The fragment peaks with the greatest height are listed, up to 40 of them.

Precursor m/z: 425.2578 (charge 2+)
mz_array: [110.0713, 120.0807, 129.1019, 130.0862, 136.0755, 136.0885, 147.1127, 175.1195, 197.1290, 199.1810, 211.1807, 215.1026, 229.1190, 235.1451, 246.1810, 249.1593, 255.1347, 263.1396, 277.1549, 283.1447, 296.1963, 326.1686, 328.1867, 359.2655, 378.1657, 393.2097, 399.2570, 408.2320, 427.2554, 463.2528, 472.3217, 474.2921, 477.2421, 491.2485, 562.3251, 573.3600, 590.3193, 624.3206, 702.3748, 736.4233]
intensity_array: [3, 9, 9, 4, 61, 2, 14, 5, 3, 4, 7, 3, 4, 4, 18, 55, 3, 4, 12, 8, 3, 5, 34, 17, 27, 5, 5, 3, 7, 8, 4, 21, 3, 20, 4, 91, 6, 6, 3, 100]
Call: IYVDLVK (prob. 0.99)
Elemental formula: C41H68N8O11; Theoretical neutral mass: 848.5008 Da; Source protein: Biosynthetic arginine decarboxylase (speA, B2UM33); Residues whose order the peaks leave open: none
Annotated peaks:
m/z 147.1127: y1
m/z 246.1810: y2
m/z 359.2655: y3
m/z 474.2921: y4
m/z 573.3600: y5
m/z 736.4233: y6
m/z 277.1549: b2
m/z 491.2485: b4
m/z 129.1019: y1-H2O
m/z 130.0862: y1-NH3
m/z 249.1593: a2
m/z 463.2528: a4
m/z 215.1026: internal-VD
m/z 229.1190: internal-DL
m/z 235.1451: internal-YV-CO
m/z 263.1396: internal-YV
m/z 328.1867: internal-VDL
m/z 378.1657: internal-YVD
m/z 427.2554: internal-VDLV
m/z 136.0755: Y immonium

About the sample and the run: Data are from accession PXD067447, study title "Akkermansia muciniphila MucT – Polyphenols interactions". In terms of species, the sample is from Akkermansia muciniphila ATCC BAA-835. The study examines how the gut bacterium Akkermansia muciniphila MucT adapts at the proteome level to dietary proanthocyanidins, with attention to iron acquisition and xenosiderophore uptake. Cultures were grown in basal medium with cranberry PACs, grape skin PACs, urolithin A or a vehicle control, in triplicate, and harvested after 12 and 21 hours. Conditions of this sample: strain: MucT (ATCC BAA-835); material: cells; medium: basal medium; treatment: vehicle control; time: 21 h. Digestion: trypsin. The mass spectrometer used was Orbitrap Exploris 480, with HCD as the fragmentation method.